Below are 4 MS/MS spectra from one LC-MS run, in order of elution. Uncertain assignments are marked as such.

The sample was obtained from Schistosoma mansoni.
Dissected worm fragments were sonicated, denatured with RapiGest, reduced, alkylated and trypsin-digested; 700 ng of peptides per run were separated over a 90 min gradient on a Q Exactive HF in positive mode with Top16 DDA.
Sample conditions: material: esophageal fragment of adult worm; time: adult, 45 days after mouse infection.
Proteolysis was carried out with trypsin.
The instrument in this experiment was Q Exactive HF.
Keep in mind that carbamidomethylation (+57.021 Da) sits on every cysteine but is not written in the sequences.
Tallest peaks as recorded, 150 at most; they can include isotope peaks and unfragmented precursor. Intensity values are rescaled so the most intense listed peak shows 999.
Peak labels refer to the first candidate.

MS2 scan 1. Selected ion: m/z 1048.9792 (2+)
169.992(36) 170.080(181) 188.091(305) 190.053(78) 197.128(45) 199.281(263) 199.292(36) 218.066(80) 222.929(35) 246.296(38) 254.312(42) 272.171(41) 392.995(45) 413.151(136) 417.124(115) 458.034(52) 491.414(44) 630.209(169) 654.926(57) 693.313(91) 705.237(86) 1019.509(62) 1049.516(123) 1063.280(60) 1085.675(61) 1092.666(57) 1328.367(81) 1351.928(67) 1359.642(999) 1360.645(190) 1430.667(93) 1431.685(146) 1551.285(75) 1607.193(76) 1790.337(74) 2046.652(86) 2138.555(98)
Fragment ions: none made
ID: none found

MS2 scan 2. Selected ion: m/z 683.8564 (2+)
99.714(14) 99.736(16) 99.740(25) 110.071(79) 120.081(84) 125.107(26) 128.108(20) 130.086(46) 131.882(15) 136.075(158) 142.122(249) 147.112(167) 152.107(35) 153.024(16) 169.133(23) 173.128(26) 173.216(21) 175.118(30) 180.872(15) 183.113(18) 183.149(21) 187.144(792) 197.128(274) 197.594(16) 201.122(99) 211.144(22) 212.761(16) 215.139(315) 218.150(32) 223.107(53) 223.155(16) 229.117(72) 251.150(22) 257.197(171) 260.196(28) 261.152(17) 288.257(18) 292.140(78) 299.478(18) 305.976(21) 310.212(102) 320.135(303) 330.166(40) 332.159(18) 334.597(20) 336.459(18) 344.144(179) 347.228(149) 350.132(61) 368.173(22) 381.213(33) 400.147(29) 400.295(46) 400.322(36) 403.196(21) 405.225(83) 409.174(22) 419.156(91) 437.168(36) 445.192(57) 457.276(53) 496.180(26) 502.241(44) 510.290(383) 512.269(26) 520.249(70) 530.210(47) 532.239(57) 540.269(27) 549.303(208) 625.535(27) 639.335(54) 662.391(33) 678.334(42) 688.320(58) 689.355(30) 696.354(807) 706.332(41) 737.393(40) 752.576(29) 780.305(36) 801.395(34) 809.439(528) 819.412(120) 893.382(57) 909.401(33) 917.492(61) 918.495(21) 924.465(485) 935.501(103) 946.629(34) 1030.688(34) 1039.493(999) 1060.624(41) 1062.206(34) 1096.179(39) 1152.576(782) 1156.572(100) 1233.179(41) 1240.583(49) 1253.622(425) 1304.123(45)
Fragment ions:
m/z 147.112: y1 +K
m/z 1039.493: y9
m/z 520.249: y9(2+)
m/z 1152.576: y10 +L
m/z 1253.622: y11 +T
m/z 215.139: b2 +IT
m/z 130.086: y1-NH3
m/z 678.334: y6-H2O
m/z 197.128: b2-H2O
m/z 310.212: b3-H2O
m/z 187.144: a2
m/z 173.128: internal SI-CO
m/z 183.113: internal SI-H2O
m/z 201.122: internal SI
ID: ITLTQNSISMMK (about even)

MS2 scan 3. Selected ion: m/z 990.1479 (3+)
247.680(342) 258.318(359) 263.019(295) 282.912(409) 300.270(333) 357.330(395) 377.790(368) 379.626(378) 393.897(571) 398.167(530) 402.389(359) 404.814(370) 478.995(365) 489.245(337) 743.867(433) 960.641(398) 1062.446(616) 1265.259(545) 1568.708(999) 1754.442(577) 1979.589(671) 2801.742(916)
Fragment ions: none made
ID: unknown

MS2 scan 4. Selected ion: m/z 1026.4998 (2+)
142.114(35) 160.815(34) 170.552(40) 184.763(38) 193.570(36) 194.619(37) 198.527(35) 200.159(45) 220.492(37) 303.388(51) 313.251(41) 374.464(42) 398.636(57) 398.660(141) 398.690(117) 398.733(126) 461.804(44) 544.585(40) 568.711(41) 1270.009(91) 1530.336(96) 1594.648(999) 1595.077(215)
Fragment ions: none made
ID: unidentified